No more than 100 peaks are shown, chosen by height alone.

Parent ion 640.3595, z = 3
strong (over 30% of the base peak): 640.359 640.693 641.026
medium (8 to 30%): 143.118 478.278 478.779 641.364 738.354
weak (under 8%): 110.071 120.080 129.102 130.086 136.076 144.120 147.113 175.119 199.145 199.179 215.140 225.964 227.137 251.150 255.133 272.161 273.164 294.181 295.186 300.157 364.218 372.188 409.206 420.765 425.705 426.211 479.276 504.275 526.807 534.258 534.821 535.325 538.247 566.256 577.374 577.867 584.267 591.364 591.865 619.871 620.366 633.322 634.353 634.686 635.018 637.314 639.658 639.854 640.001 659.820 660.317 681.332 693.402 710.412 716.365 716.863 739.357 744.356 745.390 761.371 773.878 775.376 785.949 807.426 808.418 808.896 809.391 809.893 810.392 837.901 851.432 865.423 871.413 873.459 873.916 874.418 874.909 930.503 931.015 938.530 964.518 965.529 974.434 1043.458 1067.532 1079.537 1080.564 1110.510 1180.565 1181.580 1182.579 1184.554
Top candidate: RRPVFALDLLGFGQSSR
P(correct): 99%
PTMs: none
Precursor mass error: +1.5 ppm
Matched intensity: 72%
Cleavages seen: 9 of 16
Observed mass: 1918.057 Da
Ion assignments: y1 = 175.12, y5 = 534.26, y6 = 681.33, y7 = 738.35, y8 = 851.43, y9 = 964.52, y10 = 1079.54, b6(2+) = 364.22, b7(2+) = 420.77, b8(2+) = 478.28, b9(2+) = 534.82, b10(2+) = 591.36, b11(2+) = 619.87, b12(2+) = 693.40, b14(2+) = 785.95, y16-17(2+) = 873.46, b6-17 = 710.41, b8-17 = 938.53, prec-18(3+) = 634.35, prec(3+) = 640.36, internal ALD = 300.16, imm F = 120.08, b8(2+) 13C = 478.78, b9(2+) 13C = 535.33, b10(2+) 13C = 591.87, prec-18(3+) 13C = 634.69, prec-18(3+) 13C2 = 635.02, prec(3+) 13C = 640.69, prec(3+) 13C2 = 641.03, prec(3+) 13C3 = 641.36, y7 13C = 739.36, y9 13C = 965.53

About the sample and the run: Organism of origin: Scophthalmus maximus. enzyme=trypsin. Recorded with HCD fragmentation (instrument: Q Exactive HF).